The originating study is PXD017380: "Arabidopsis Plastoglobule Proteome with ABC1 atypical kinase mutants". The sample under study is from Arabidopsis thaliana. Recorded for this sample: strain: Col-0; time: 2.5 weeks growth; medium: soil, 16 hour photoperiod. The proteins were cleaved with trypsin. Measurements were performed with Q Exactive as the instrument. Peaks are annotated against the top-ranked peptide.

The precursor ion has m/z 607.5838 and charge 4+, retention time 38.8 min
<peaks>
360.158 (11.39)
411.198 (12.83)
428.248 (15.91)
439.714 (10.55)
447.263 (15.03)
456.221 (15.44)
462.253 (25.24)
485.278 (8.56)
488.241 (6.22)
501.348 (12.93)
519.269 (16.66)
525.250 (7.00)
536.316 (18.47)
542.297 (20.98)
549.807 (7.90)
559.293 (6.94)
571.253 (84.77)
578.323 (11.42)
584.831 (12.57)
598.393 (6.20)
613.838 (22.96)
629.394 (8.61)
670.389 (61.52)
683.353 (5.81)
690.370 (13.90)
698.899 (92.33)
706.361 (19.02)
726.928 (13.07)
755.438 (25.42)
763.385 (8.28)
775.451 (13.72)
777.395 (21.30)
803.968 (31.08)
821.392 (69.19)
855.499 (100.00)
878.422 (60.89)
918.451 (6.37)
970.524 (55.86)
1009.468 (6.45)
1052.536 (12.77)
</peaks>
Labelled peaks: 360.158 is internal PFD, 411.198 is b8++, 428.248 is y8++, 447.263 is y12+++, 462.253 is b5+, 501.348 is y5+, 536.316 is y15+++, 559.293 is b6+, 571.253 is internal PGGPFD, 578.323 is y10++, 613.838 is y11++, 629.394 is y6+, 670.389 is y12++, 690.370 is y13-NH3++, 698.899 is y13++, 706.361 is b7+, 755.438 is y14++, 803.968 is y15++, 821.392 is b8+, 855.499 is y8+, 918.451 is b9+, 970.524 is y9+
Match: LHPGGPFDPLGLAK(cam)DPEQGALLK
Certainty: weak, 50%
Other candidates: LH(cam)PGGPFDPLGLAKDPEQGALLK [very weak, 20%]
Localization is not certain.
Observed mass: 2426.306 Da